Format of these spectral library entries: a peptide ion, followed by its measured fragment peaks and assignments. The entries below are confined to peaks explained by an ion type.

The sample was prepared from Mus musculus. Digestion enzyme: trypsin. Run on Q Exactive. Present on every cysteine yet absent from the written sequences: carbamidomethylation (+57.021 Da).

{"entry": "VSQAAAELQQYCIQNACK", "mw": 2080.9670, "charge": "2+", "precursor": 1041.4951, "mz": [101.072, 129.102, 136.077, 147.113, 169.098, 187.108, 201.088, 216.099, 242.150, 287.134, 297.156, 307.145, 358.173, 378.182, 475.192, 492.226, 603.261, 620.291, 733.378, 893.391, 1056.462], "I": [8687, 2502, 2205, 2773, 1385, 1630, 1661, 2866, 2178, 3811, 6509, 6299, 3743, 7881, 2644, 10000, 3318, 2666, 2335, 7842, 4260], "ann": ["Imm-Q", "y1-H2O", "Imm-Y", "y1", "b2-H2O", "b2", "internal AE", "internal SQ", "internal LQ", "internal SQA", "b3-H2O", "y2", "internal SQAA", "y3", "y4-NH3", "y4", "y5-NH3", "y5", "y6", "y7", "y8"]}
Chance of being right: 0.99

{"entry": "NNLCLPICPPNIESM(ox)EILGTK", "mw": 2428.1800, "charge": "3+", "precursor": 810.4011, "mz": [129.102, 130.087, 133.043, 147.113, 183.149, 200.140, 211.145, 212.067, 212.103, 228.133, 229.094, 246.129, 248.162, 274.123, 305.183, 309.156, 325.150, 342.177, 371.174, 418.268, 485.183, 502.207, 551.281, 615.289, 660.395, 722.867, 894.462, 959.505], "I": [1477, 1376, 6123, 3540, 4021, 731, 3223, 1582, 3293, 695, 10000, 1290, 1097, 980, 4143, 3477, 1630, 9531, 3708, 4858, 884, 1709, 1299, 2069, 1306, 5791, 1099, 1481], "ann": ["y1-H2O", "y1-NH3", "Imm-C(cam)", "y1", "internal LP-CO", "internal NL-CO", "internal LP", "b2-NH3", "internal PN", "internal NL", "b2", "internal LC-CO", "y2", "internal LC", "y3", "internal PPN", "b3-NH3", "b3", "internal CLP", "y4", "b4-NH3", "b4", "internal PPNIE", "b5", "y6", "y13²⁺", "y8", "y9-CH4SO"]}
Chance of being right: 0.99

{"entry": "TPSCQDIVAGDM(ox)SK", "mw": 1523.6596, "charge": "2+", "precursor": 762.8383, "mz": [129.103, 130.087, 147.113, 171.113, 199.107, 234.146, 381.179, 489.233, 553.232, 624.267, 689.255], "I": [6911, 2764, 2411, 10000, 3542, 3276, 2673, 3176, 3533, 5191, 3020], "ann": ["y1-H2O", "y1-NH3", "y1", "a2", "b2", "y2", "y3", "y5-CH4SO", "y5", "y6", "b6"]}
Chance of being right: 0.99